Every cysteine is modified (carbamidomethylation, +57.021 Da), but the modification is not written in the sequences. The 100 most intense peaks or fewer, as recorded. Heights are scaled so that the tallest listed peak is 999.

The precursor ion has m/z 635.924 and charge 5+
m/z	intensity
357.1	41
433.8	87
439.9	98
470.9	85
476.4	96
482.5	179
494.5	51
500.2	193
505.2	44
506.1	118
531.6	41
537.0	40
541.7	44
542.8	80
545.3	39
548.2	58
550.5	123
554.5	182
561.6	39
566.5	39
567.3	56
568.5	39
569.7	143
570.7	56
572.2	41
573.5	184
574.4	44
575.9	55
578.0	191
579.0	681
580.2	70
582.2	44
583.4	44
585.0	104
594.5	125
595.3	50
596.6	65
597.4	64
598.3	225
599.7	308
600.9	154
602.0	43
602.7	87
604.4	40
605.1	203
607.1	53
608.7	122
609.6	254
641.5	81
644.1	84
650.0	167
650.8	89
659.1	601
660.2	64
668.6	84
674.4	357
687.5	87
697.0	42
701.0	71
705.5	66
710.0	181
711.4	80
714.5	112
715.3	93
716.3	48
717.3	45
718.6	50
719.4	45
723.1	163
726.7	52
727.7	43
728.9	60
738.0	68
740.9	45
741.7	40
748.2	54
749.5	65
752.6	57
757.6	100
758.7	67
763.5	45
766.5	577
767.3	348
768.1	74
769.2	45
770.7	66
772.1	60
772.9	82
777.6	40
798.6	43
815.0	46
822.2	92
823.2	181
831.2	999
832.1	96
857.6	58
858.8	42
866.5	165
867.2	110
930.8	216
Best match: VVRFDKLPGFGDSIEAQCGTSVNVHSSLR
Match probability: 90%
Could also be: -
Formula: C137H219N41O44S | Intensity explained: 36% | Bond coverage: 7 of 28 | Order taken from the database: V1-S13, T20-R29
Explained peaks:
m/z 550.5: y10++
m/z 579.0: y11++
m/z 659.1: y12++
m/z 723.1: y13++
m/z 823.2: y15++
m/z 710.0: b13++
m/z 766.5: b14++
m/z 831.2: b15++
m/z 866.5: b16++
m/z 930.8: b17++
m/z 674.4: b18+++

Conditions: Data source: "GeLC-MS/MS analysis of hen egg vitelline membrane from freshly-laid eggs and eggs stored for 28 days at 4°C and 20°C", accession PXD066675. The biological source of the sample is Gallus gallus. Sample details: strain: Lohmann Tradition laying hens; material: egg vitelline membrane; time: 28 days storage; treatment: storage at 4 °C. Protease: trypsin. Which instrument? LTQ Orbitrap Velos. Fragment m/z values are accurate only to about 0.5.